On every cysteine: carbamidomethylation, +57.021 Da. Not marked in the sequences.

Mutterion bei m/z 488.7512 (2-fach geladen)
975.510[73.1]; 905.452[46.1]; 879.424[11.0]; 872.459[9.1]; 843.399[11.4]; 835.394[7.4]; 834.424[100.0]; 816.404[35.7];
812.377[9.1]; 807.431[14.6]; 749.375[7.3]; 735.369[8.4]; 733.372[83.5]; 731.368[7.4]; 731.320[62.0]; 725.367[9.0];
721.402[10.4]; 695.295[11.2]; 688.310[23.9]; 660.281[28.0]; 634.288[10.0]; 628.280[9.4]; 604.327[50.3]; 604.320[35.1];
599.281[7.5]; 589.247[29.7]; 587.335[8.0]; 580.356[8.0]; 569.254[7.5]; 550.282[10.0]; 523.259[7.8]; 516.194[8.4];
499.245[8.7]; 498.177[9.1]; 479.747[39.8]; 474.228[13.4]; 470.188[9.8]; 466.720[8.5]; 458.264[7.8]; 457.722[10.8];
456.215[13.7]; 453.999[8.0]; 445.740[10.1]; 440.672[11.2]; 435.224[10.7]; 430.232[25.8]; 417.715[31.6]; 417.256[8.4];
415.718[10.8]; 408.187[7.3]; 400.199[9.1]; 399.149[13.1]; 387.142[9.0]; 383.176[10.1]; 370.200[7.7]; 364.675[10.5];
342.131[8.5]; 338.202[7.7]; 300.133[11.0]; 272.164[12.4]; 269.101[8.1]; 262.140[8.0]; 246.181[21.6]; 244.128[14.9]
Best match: AATEDKDVK (almost certain, 98%)
Formula: C40H69N11O17
Calculated monoisotopic mass: 975.4873 Da
Precursor error: +0.6 ppm
Intensity explained: 45%
Backbone bonds with an ion: 5 of 8
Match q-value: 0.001
Protein: Signal peptide peptidase A (sppA, A0A0H3C8B4)
Location: 335-343
Protein's organism: Caulobacter vibrioides
Order taken from the database: D5-D7, V8-K9
Peak annotations: y2 246.181 | y5 604.327 | y6 733.372 | y7 834.424 | y7++ 417.715 | y8 905.452 | b3 244.128 | b7 731.320 | y7-H2O 816.404 | b5-H2O 470.188 | b6-NH3++ 300.133 | b8-H2O 812.377 | precursor-H2O++ 479.747

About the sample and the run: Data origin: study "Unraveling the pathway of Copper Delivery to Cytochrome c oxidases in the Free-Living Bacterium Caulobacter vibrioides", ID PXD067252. The sample comes from Caulobacter vibrioides NA1000. Sample details: strain: NA1000; material: whole cells. Proteins were digested with trypsin. Run on timsTOF Pro.